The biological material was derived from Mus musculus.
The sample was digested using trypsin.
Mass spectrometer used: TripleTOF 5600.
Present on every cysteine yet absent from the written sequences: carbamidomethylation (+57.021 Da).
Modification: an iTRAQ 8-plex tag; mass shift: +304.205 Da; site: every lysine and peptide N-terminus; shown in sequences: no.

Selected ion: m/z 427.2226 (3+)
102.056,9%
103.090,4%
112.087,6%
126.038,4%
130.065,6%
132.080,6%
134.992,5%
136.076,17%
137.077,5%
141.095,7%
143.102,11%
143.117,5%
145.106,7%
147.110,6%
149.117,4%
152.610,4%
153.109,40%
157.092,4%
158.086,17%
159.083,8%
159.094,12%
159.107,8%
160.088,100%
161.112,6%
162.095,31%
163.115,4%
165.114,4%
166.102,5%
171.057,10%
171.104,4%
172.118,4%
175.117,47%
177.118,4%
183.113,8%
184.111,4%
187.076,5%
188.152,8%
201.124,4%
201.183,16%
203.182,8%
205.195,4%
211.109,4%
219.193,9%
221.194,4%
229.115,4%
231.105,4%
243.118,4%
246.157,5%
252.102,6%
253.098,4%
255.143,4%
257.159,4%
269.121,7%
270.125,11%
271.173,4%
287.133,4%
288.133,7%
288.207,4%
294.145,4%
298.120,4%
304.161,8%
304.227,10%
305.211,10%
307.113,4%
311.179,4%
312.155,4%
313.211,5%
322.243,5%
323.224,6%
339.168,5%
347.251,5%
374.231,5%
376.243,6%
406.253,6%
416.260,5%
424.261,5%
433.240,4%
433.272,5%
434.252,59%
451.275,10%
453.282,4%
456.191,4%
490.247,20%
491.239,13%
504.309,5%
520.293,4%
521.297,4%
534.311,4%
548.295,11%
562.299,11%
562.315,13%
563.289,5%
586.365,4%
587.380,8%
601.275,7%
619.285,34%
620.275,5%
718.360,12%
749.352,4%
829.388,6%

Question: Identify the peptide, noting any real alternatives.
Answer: EQVEWER
ID confidence: very high, 99%

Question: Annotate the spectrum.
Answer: 175.12: y1, 304.16: y2, 490.25: y3, 619.29: y4, 718.36: y5, 434.25: b1, 562.32: b2, 287.13: y2-NH3, 601.28: y4-H2O, 829.39: y6-NH3, 406.25: a1, 534.31: a2, 102.06: imm E, 112.09: imm R-NH3, 159.09: imm W, 305.21: tag ion